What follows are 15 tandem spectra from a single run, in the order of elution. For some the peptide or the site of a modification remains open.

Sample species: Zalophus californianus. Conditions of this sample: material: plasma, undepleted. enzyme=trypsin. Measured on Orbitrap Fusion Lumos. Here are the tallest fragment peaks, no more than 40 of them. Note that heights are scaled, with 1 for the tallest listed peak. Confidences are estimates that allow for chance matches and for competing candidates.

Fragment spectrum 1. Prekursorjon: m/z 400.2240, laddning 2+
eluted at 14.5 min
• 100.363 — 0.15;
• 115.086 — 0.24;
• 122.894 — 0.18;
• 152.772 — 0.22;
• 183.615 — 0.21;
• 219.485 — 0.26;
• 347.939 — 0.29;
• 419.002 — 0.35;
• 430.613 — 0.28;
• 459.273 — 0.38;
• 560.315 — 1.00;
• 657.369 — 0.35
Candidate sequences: {"AAPTVNAR": "medium, 75%"}
Measured neutral mass: 798.433 Da
Annotation:
- 459.273: y4
- 560.315: y5
- 657.369: y6
- 115.086: a2

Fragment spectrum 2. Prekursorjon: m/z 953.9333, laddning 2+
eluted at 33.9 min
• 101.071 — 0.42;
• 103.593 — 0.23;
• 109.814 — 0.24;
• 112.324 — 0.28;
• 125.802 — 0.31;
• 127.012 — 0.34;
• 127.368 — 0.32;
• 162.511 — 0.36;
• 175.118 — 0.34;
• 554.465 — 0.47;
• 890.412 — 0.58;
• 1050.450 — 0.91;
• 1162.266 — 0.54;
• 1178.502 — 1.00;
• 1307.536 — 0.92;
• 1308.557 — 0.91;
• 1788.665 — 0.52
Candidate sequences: {"VSQGQVEQC(cam)EC(cam)AGGQIR as its M+1 isotope": "fairly high, 90%"}
Measured neutral mass: 1905.852 Da (M+1 peak)
Annotation:
- 175.118: y1
- 890.412: y8
- 1050.450: y9
- 1178.502: y10
- 1307.536: y11
- 101.071: Q immonium

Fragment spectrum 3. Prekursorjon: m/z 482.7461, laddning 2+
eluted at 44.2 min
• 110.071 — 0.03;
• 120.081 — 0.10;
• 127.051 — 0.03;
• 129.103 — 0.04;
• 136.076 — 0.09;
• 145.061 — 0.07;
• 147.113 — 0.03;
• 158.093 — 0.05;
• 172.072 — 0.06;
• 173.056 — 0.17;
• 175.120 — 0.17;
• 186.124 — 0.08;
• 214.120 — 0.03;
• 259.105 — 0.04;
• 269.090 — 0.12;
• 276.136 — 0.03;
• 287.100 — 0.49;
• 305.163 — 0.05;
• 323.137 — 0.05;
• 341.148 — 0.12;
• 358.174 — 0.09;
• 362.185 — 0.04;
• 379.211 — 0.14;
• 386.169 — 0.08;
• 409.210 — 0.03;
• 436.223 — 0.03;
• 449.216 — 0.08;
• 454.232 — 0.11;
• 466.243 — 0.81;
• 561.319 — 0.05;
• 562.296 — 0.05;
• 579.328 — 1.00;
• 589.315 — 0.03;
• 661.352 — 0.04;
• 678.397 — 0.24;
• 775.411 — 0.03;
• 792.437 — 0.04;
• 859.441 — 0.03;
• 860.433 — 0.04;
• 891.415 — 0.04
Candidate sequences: {"N(deam)GNVISGFR": "high, 99%"}
Measured neutral mass: 963.478 Da
Annotation:
- 175.120: y1
- 379.211: y3
- 466.243: y4
- 579.328: y5
- 678.397: y6
- 792.437: y7
- 173.056: b2
- 287.100: b3
- 386.169: b4
- 158.093: y1-17
- 305.163: y2-17
- 362.185: y3-17
- 449.216: y4-17
- 561.319: y5-18
- 562.296: y5-17
- 775.411: y7-17
- 269.090: b3-18
- 145.061: a2
- 259.105: a3
- 358.174: a4
- 172.072: int GN
- 186.124: int NV-28
- 214.120: int NV
- 120.081: F immonium

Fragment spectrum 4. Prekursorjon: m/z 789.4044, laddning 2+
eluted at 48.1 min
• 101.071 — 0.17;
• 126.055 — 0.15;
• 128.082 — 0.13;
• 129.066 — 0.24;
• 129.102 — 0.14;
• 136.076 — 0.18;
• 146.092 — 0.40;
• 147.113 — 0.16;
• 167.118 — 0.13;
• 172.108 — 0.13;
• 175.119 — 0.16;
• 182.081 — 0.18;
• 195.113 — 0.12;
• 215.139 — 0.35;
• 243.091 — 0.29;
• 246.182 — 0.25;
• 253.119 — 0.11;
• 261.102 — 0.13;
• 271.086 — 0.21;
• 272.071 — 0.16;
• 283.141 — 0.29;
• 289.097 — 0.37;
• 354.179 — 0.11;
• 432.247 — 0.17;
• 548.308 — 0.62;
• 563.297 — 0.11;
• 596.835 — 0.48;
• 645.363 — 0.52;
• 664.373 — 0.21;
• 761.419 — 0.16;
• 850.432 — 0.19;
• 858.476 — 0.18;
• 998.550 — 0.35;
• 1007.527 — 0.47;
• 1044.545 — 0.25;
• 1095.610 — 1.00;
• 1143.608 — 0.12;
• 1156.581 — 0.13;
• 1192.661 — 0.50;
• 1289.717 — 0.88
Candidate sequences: {"QC(cam)PPPPQLLN(deam)GEVK": "fairly high, 85%", "QC(cam)PPPPQ(deam)LLNGEVK": "very low, 5%"}
Measured neutral mass: 1576.794 Da
Annotation for the first candidate:
- 147.113: y1
- 246.182: y2
- 432.247: y4
- 998.550: y9
- 1095.610: y10
- 548.308: y10^2
- 1192.661: y11
- 596.835: y11^2
- 1289.717: y12
- 645.363: y12^2
- 289.097: b2
- 129.102: y1-18
- 271.086: b2-18
- 272.071: b2-17
- 101.071: a1
- 261.102: a2
- 167.118: int PP-28
- 195.113: int PP
- 664.373: int PPQLLN(deam)

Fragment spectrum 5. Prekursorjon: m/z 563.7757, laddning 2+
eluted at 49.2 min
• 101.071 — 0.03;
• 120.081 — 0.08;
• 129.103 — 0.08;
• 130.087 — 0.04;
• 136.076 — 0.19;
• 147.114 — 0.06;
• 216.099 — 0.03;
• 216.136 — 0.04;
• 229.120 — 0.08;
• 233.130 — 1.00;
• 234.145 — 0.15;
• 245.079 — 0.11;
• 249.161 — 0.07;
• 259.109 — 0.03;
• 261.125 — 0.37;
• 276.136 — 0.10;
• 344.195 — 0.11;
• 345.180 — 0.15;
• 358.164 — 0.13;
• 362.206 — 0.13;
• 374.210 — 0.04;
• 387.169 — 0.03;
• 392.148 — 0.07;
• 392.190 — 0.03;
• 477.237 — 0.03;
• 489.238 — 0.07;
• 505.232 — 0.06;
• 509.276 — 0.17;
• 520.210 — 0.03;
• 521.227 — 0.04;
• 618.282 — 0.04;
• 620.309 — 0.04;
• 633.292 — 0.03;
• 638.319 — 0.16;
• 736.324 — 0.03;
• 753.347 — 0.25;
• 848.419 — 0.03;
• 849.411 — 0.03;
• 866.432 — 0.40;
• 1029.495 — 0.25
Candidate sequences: {"PYLDEFQSK": "high, 99%"}
Measured neutral mass: 1125.537 Da; Cleavage: one end was not made by the enzyme
Annotation:
- 147.114: y1
- 234.145: y2
- 362.206: y3
- 509.276: y4
- 638.319: y5
- 753.347: y6
- 866.432: y7
- 1029.495: y8
- 261.125: b2
- 374.210: b3
- 489.238: b4
- 618.282: b5
- 129.103: y1-18
- 130.087: y1-17
- 216.136: y2-18
- 344.195: y3-18
- 345.180: y3-17
- 620.309: y5-18
- 736.324: y6-17
- 848.419: y7-18
- 849.411: y7-17
- 233.130: a2
- 216.099: int QS
- 229.120: int LD
- 245.079: int DE
- 276.136: int FQ
- 358.164: int LDE
- 392.148: int DEF
- 505.232: int LDEF
- 520.210: int DEFQ
- 521.227: int YLDE
- 101.071: Q immonium
- 120.081: F immonium
- 136.076: Y immonium

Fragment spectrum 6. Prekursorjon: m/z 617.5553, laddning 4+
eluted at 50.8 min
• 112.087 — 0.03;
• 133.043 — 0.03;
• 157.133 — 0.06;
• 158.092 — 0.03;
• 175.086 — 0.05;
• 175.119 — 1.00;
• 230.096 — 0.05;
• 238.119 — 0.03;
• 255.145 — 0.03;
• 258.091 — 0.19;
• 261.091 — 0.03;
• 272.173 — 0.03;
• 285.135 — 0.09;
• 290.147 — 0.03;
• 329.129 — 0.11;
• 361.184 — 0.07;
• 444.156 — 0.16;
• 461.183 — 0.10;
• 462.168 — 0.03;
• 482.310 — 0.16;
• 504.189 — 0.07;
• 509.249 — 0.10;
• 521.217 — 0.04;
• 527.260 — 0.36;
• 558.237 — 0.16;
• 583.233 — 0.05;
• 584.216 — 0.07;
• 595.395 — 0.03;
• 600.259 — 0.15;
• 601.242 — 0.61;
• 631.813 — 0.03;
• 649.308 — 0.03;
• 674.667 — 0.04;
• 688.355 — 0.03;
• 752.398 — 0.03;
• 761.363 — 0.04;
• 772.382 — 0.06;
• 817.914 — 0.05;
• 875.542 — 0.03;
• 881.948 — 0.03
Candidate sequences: {"ALMEMQQMKITLEGSGRDGNTR as its M+1 isotope": "fairly high, 90%"}
Measured neutral mass: 2466.192 Da (M+1 peak)
Annotation:
- 175.119: y1
- 631.813: y12^2
- 688.355: y13^2
- 752.398: y14^2
- 817.914: y15^2
- 881.948: y16^2
- 674.667: y18^3
- 761.363: y20^3
- 158.092: y1-17
- 558.237: b5-18
- 157.133: a2
- 112.087: R-17 immonium

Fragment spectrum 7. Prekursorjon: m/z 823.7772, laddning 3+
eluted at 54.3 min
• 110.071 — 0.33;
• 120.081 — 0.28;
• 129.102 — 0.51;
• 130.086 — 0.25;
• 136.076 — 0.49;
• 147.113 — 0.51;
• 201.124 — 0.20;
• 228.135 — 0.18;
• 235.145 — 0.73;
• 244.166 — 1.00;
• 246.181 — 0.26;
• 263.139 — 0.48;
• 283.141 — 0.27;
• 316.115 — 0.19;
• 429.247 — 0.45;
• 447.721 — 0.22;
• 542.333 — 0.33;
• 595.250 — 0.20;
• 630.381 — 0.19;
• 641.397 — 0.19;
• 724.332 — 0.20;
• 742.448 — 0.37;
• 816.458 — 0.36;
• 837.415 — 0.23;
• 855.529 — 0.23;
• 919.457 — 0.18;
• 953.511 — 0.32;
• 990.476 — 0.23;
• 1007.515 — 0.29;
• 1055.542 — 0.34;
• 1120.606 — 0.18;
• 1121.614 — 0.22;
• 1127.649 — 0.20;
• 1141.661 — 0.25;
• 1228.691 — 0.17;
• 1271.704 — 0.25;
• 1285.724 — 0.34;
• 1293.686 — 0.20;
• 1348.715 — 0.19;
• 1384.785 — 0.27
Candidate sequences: {"KAEEEHLGILGPQLHADVGDIVK as its M+1 isotope": "high, 99%"}
Measured neutral mass: 2468.310 Da (M+1 peak)
Annotation:
- 147.113: y1
- 246.181: y2
- 630.381: y6
- 816.458: y8
- 953.511: y9
- 1348.715: y13
- 724.332: b6
- 837.415: b7
- 447.721: b8^2
- 1007.515: b9
- 1120.606: b10
- 1055.542: b20^2
- 129.102: y1-18
- 130.086: y1-17
- 990.476: b9-17
- 283.141: int GPQ
- 110.071: H immonium
- 1121.614: b10+i

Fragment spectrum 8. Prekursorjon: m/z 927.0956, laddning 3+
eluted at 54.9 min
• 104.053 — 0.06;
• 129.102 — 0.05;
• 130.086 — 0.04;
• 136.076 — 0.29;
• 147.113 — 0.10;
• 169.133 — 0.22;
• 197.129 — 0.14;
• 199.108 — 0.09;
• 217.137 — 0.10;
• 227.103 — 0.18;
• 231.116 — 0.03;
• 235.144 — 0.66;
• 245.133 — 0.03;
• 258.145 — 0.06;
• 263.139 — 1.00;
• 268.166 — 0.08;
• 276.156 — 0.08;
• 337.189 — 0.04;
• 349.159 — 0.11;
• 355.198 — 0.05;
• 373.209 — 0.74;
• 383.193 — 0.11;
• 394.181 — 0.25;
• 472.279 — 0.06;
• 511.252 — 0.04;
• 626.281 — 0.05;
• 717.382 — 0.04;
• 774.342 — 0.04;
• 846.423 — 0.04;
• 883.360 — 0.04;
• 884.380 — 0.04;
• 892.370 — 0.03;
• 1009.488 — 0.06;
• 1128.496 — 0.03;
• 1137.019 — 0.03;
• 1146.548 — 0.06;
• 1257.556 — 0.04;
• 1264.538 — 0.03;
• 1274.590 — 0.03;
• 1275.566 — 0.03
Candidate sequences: {"YVMLPVADQNN(deam)C(cam)VQHYEGSTVPEK": "low, 40%", "YVMLPVADQN(deam)NC(cam)VQHYEGSTVPEK": "low, 40%", "YVMLPVADQ(deam)NNC(cam)VQHYEGSTVPEK": "very low, 10%"}
Measured neutral mass: 2778.265 Da
Annotation for the first candidate:
- 147.113: y1
- 276.156: y2
- 373.209: y3
- 472.279: y4
- 717.382: y7
- 846.423: y8
- 1009.488: y9
- 1146.548: y10
- 1137.019: y20^2
- 263.139: b2
- 394.181: b3
- 129.102: y1-18
- 130.086: y1-17
- 258.145: y2-18
- 355.198: y3-18
- 1128.496: y20-17^2
- 235.144: a2
- 169.133: int PV-28
- 197.129: int PV
- 199.108: int PE-28
- 217.137: int ML-28
- 227.103: int PE
- 231.116: int VM
- 245.133: int ML
- 268.166: int PVA
- 383.193: int PVAD
- 511.252: int PVADQ
- 104.053: M immonium
- 136.076: Y immonium

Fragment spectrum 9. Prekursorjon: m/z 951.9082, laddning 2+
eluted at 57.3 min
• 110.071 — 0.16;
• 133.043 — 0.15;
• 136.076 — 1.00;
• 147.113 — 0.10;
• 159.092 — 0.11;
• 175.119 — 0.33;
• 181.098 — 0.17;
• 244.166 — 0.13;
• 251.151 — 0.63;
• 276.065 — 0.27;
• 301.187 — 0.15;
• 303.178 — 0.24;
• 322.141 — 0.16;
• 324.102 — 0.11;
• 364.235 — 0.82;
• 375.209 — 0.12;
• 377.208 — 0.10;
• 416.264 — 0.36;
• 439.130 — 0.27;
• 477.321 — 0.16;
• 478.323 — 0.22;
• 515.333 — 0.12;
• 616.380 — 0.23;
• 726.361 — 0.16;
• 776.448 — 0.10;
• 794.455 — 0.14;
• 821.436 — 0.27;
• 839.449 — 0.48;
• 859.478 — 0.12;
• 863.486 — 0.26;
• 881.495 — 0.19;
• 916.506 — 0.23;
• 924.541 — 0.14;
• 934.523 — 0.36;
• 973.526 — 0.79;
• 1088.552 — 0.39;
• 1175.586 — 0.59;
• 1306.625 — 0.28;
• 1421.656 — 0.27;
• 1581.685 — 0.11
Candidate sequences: {"SAYC(cam)DMSDGGGWTVIQR": "high, 99%"}
Measured neutral mass: 1901.802 Da; Cleavage: one end was not made by the enzyme
Annotation:
- 175.119: y1
- 303.178: y2
- 416.264: y3
- 515.333: y4
- 616.380: y5
- 859.478: y7
- 916.506: y8
- 973.526: y9
- 1088.552: y10
- 1175.586: y11
- 1306.625: y12
- 1421.656: y13
- 1581.685: y14
- 322.141: b3
- 276.065: int C(cam)D
- 324.102: int YC(cam)
- 439.130: int YC(cam)D
- 133.043: C(cam) immonium
- 136.076: Y immonium
- 159.092: W immonium

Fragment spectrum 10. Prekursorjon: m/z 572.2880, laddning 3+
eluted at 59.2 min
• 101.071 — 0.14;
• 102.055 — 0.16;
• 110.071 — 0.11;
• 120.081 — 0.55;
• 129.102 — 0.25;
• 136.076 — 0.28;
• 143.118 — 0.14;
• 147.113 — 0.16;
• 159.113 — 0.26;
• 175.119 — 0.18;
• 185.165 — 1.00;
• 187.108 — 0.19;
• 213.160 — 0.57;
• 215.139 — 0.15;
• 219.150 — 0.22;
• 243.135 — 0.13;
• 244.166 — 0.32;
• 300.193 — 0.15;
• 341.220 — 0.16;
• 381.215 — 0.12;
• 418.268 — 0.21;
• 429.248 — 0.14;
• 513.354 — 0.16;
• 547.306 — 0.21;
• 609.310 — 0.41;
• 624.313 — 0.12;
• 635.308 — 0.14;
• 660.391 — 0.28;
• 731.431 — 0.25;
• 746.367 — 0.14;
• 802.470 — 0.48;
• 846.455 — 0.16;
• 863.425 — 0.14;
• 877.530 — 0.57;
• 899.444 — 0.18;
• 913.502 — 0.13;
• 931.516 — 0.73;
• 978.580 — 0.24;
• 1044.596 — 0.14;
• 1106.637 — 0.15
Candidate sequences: {"KETFEVELEPMSFK as its M+1 isotope": "medium, 80%"}
Measured neutral mass: 1713.842 Da (M+1 peak)
Annotation:
- 147.113: y1
- 381.215: y3
- 609.310: y5
- 635.308: b5
- 863.425: b7
- 129.102: y1-18
- 102.055: E immonium
- 120.081: F immonium

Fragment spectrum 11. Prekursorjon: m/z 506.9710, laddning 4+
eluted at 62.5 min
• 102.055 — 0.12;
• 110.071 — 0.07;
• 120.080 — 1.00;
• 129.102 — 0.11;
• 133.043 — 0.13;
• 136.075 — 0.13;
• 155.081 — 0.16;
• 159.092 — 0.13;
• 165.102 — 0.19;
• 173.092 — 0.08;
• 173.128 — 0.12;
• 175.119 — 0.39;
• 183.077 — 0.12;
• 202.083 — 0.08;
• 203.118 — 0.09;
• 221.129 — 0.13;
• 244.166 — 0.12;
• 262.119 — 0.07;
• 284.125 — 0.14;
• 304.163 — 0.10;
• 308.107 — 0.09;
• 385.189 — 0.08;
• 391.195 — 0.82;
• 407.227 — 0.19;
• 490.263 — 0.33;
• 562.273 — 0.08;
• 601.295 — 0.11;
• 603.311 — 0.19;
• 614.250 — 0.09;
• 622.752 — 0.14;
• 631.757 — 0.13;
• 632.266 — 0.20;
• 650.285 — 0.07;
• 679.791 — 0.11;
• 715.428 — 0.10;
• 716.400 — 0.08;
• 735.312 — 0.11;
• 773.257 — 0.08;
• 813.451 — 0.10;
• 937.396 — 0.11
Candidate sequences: {"EATFNSLFC(cam)PSGAEVSER with an aluminium ion in place of three protons (+23.958 Da) (unlocalised)": "low, 40%"}
Measured neutral mass: 2023.855 Da
Annotation:
- 175.119: y1
- 304.163: y2
- 391.195: y3
- 490.263: y4
- 631.757: y11^2
- 650.285: b6
- 937.396: y9-18
- 622.752: y11-18^2
- 679.791: y12-17^2
- 183.077: b2-18
- 284.125: b3-18
- 632.266: b6-18
- 102.055: a1
- 173.092: a2
- 202.083: int NS
- 262.119: int FN
- 308.107: int FC(cam)
- 120.080: F immonium
- 133.043: C(cam) immonium

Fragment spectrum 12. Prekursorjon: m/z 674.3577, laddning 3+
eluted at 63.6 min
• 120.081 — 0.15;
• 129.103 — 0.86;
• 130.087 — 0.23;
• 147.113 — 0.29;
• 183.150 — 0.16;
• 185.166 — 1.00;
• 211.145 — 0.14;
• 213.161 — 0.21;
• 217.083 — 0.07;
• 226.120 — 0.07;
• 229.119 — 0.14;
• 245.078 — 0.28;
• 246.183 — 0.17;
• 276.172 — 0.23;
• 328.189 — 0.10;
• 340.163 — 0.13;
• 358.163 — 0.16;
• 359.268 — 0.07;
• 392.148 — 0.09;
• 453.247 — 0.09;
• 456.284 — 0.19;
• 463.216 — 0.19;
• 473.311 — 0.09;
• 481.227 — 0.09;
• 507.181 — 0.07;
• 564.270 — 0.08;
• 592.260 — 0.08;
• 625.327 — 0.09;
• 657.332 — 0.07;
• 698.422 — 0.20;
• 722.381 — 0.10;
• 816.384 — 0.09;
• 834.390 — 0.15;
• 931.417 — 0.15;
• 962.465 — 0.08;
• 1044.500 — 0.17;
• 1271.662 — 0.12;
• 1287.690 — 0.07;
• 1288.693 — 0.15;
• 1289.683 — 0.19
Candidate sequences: {"VLDEFKPLVEEPQNLVK and an aluminium ion in place of three protons (+23.958 Da), position not fixed by the fragments": "fairly high, 90%"}
Measured neutral mass: 2020.051 Da
Annotation:
- 147.113: y1
- 246.183: y2
- 359.268: y3
- 473.311: y4
- 698.422: y6
- 1289.683: y11
- 213.161: b2
- 328.189: b3
- 129.103: y1-18
- 130.087: y1-17
- 456.284: y4-17
- 962.465: y8-18
- 1271.662: y11-18
- 185.166: a2
- 183.150: int PL-28
- 211.145: int PL
- 217.083: int DE-28
- 226.120: int PQ
- 229.119: int LD
- 245.078: int DE
- 276.172: int FK
- 340.163: int PQN
- 358.163: int LDE
- 392.148: int DEF
- 453.247: int PQNL
- 592.260: int PLVEE(al)
- 120.081: F immonium

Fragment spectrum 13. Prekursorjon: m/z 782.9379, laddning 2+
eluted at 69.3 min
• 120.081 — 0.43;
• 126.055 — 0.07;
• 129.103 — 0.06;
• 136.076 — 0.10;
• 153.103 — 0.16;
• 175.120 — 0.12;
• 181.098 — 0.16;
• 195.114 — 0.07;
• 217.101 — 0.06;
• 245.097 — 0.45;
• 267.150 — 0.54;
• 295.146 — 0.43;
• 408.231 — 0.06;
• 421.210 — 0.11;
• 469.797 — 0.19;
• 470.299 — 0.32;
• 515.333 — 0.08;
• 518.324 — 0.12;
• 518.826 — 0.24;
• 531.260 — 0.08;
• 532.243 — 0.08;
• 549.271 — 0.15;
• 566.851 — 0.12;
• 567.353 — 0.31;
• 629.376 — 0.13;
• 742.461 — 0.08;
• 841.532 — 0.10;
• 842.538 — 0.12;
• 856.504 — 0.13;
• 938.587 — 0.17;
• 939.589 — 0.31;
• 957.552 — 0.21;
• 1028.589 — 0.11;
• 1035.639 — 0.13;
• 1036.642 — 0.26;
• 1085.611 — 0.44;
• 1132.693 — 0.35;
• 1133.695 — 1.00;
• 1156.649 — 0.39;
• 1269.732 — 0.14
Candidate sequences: {"FFLAGATNLNGGLLR as its M+1 isotope": "high, 99%"}
Measured neutral mass: 1563.861 Da (M+1 peak)
Annotation:
- 175.120: y1
- 515.333: y5
- 629.376: y6
- 742.461: y7
- 856.504: y8
- 957.552: y9
- 1028.589: y10
- 1085.611: y11
- 1156.649: y12
- 1269.732: y13
- 295.146: b2
- 408.231: b3
- 267.150: a2
- 120.081: F immonium

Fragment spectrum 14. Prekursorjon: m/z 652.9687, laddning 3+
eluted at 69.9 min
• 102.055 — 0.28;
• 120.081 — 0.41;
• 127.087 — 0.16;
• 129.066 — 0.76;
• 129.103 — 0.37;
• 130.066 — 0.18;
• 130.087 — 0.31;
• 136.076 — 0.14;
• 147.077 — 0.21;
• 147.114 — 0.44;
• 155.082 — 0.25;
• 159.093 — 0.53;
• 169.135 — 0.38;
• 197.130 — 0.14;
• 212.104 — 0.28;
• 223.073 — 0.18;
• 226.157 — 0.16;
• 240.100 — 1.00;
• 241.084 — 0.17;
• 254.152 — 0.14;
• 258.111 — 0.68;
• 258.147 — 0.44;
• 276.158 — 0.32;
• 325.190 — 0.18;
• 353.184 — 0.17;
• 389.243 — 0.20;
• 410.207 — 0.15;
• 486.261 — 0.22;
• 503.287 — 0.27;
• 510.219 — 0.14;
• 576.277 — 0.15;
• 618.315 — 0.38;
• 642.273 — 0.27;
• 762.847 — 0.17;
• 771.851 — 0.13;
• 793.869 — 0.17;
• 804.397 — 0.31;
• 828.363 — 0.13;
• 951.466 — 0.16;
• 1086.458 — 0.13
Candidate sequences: {"EQIGPVTQEFWDNLEK, carrying an aluminium ion in place of three protons (+23.958 Da) at an undetermined site": "medium, 70%", "EQLGPVTQEFWDNLEK plus an aluminium ion in place of three protons (+23.958 Da), site not determined": "very low, 20%"}
Measured neutral mass: 1955.884 Da
Annotation for the first candidate:
- 147.114: y1
- 276.158: y2
- 389.243: y3
- 503.287: y4
- 618.315: y5
- 804.397: y6
- 951.466: y7
- 793.869: y13^2
- 258.111: b2
- 129.103: y1-18
- 130.087: y1-17
- 258.147: y2-18
- 486.261: y4-17
- 1086.458: y8-18
- 240.100: b2-18
- 241.084: b2-17
- 353.184: b3-18
- 410.207: b4-18
- 102.055: a1
- 127.087: int GP-28
- 155.082: int GP
- 169.135: int PV-28
- 197.130: int PV
- 254.152: int GPV
- 120.081: F immonium
- 159.093: W immonium

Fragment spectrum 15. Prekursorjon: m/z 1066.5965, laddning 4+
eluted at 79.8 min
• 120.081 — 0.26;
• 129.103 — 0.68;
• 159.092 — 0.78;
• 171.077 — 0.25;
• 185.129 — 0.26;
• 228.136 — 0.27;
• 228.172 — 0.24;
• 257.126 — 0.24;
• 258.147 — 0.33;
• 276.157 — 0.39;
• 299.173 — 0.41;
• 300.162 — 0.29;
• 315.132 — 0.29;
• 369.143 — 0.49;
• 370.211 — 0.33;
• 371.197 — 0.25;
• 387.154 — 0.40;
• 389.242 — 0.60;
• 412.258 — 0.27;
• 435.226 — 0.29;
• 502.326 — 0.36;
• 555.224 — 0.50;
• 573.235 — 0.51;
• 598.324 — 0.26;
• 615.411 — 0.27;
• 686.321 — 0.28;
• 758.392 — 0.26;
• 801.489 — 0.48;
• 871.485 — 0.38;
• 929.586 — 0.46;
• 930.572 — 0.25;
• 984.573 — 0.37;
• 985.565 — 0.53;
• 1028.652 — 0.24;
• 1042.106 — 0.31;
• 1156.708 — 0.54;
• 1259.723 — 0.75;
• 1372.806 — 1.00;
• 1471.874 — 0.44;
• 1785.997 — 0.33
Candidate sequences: {"ESSTWLTAYVVKVFSLAANLIAIDAQVLCGAVKWLIIEK": "fairly high, 90%"}
Measured neutral mass: 4262.357 Da
Annotation:
- 276.157: y2
- 389.242: y3
- 502.326: y4
- 615.411: y5
- 801.489: y6
- 929.586: y7
- 1028.652: y8
- 1156.708: y10
- 1259.723: y11
- 1372.806: y12
- 1471.874: y13
- 1785.997: y16
- 985.565: y18^2
- 1042.106: y19^2
- 129.103: y1-18
- 258.147: y2-18
- 387.154: b4-18
- 573.235: b5-18
- 686.321: b6-18
- 185.129: int LA
- 228.136: int NL
- 228.172: int VK
- 257.126: int AAN
- 299.173: int ANL
- 315.132: int DAQ
- 370.211: int LAAN
- 371.197: int AIDA
- 412.258: int ANLI
- 435.226: int TAYV
- 120.081: F immonium
- 159.092: W immonium